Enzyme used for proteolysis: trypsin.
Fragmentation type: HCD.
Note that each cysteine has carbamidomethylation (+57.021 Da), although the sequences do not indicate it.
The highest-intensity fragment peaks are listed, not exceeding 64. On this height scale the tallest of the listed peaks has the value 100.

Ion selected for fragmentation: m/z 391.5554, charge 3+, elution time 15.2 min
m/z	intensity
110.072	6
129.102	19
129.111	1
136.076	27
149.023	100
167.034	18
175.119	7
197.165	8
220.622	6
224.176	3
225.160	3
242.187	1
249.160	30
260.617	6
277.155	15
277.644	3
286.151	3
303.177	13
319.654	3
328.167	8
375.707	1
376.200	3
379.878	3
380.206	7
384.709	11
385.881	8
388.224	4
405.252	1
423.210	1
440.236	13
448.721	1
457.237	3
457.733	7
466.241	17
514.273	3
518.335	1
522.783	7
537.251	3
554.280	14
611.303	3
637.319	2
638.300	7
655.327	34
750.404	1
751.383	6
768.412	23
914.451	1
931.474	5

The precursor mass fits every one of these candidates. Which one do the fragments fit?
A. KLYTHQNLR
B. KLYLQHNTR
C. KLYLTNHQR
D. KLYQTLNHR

Best fit: C
Count of matched b and y ions: 8 for A, 11 for B, 16 for C and 8 for D.

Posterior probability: 99%
Ions assigned: 175.119 is y1, 303.177 is y2, 440.236 is y3, 220.622 is y3^2, 554.280 is y4, 277.644 is y4^2, 655.327 is y5, 328.167 is y5^2, 768.412 is y6, 384.709 is y6^2, 931.474 is y7, 466.241 is y7^2, 522.783 is y8^2, 242.187 is b2, 405.252 is b3, 518.335 is b4, 286.151 is y2-NH3, 423.210 is y3-NH3, 537.251 is y4-NH3, 637.319 is y5-H2O, 638.300 is y5-NH3, 319.654 is y5-NH3^2, 750.404 is y6-H2O, 751.383 is y6-NH3, 375.707 is y6-H2O^2, 376.200 is y6-NH3^2, 914.451 is y7-NH3, 457.237 is y7-H2O^2, 514.273 is y8-NH3^2, 224.176 is b2-H2O, 225.160 is b2-NH3, 388.224 is b3-NH3, 385.881 is precursor-NH3^3, 249.160 is internal LY-CO, 277.155 is internal LY, 110.072 is immonium H, 136.076 is immonium Y